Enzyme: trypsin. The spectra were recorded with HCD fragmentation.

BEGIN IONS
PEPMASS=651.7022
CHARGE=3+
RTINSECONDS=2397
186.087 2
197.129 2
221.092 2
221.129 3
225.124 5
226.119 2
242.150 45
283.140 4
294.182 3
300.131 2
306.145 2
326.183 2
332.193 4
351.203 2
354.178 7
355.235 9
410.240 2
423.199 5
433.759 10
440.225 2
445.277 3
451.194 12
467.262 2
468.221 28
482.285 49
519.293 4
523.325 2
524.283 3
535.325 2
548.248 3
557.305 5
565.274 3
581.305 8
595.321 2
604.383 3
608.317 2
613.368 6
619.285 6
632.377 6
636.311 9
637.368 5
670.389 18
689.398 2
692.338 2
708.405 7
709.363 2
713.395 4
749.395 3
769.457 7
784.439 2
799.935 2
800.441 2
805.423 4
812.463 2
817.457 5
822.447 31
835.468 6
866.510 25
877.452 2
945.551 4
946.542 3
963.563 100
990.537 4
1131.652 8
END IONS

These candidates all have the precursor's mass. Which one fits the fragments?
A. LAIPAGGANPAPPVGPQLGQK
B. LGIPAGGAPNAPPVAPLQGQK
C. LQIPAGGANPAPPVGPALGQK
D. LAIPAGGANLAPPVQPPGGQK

Candidate C, LQIPAGGANPAPPVGPALGQK. Matched b and y ions by option: 4 for A, 4 for B, 18 for C and 2 for D.

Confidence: almost certain, 99%
Assigned peaks:
ion	m/z
y3	332.193
y4	445.277
y6	613.368
y7	670.389
y8	769.457
y9	866.510
y9^2	433.759
y10	963.563
y10^2	482.285
y12	1131.652
y18^2	799.935
b2	242.150
b3	355.235
b5	523.325
b7	637.368
b8	708.405
b9	822.447
b11	990.537
y10-NH3	946.542
b2-NH3	225.124
b9-NH3	805.423
internal-AN	186.087
internal-PV	197.129
internal-PAG	226.119
internal-ANP	283.140
internal-PPV	294.182
internal-GGAN	300.131
internal-PPVG	351.203
internal-ANPA	354.178
internal-QIPA	410.240
internal-PALGQ	467.262
internal-PAGGAN	468.221
internal-PAPPVG	519.293
internal-PVGPAL	535.325
y18^2 13C	800.441